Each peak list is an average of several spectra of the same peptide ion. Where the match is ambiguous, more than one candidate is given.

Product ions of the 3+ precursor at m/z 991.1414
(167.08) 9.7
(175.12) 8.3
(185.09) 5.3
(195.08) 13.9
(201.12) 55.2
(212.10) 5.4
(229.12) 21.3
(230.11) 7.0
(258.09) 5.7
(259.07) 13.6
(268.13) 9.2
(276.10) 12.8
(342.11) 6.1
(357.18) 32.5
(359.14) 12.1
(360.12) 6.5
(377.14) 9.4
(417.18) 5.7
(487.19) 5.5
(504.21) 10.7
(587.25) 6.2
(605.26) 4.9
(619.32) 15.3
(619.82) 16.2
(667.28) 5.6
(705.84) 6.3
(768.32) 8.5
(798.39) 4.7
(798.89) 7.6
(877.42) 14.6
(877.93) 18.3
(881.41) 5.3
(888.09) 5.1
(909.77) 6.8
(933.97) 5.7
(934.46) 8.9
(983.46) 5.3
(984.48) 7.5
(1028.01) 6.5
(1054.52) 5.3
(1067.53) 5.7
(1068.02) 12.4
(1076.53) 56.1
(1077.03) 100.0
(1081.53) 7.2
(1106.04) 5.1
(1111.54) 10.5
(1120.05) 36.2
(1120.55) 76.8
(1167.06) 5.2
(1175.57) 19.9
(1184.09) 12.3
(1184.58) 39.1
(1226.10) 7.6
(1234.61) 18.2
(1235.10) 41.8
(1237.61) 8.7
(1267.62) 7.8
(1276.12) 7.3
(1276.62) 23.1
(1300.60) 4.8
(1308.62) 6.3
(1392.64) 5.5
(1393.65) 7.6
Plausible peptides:
1. DIQM[Oxidation]TQSPSTLSASVGDRVTITC[Carbamidomethyl]SASSR - confident
Mods: oxidation on M4 and carbamidomethylation on C23; Share of listed intensity explained: 80%; Cleavages seen: 17 of 27; Residues whose order the peaks leave open: D1-I2, S12-A13, S14-D17, V19-T20, C23-S27
Matched peaks:
* 1077.03 = y21(2+) 13C
* 1120.55 = y22(2+) 13C
* 1076.53 = y21(2+)
* 201.12 = a2
* 1235.10 = y24(2+) 13C
* 1120.05 = y22(2+)
* 357.18 = b3
* 229.12 = b2
* 1175.57 = y23-NH3(2+)
* 877.93 = y17(2+) 13C
* 1234.61 = y24(2+)
* 619.82 = y11(2+) 13C
* 619.32 = y11(2+)
* 877.42 = y17(2+)
* 276.10 = QM[Oxidation] internal
* 1068.02 = y21-NH3(2+)
* 1184.09 = y23(2+)
* 359.14 = QM[Oxidation]T-H2O internal
* 504.21 = b4
* 1111.54 = y22-NH3(2+)
* 167.08 = SP-H2O internal
* 377.14 = QM[Oxidation]T internal
* 934.46 = y18(2+) 13C
* 1237.61 = y11
* 768.32 = y7
* 175.12 = y1
* 798.89 = y15(2+) 13C
* 1393.65 = y13-NH3 13C
* 1226.10 = y24-NH3(2+)
* 984.48 = y19(2+)
* 1081.53 = y10
* 230.11 = TQ internal
* 1028.01 = y20(2+)
* 587.25 = b5-H2O
* 933.97 = y18(2+)
* 1067.53 = y21-H2O(2+)
* 667.28 = y6
* 1392.64 = y13-NH3
* 487.19 = b4-NH3
* 212.10 = TQ-H2O internal
* 881.41 = y8
* 185.09 = SP internal
* 605.26 = b5
* 798.39 = y15(2+)

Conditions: The data were collected using HCD fragmentation.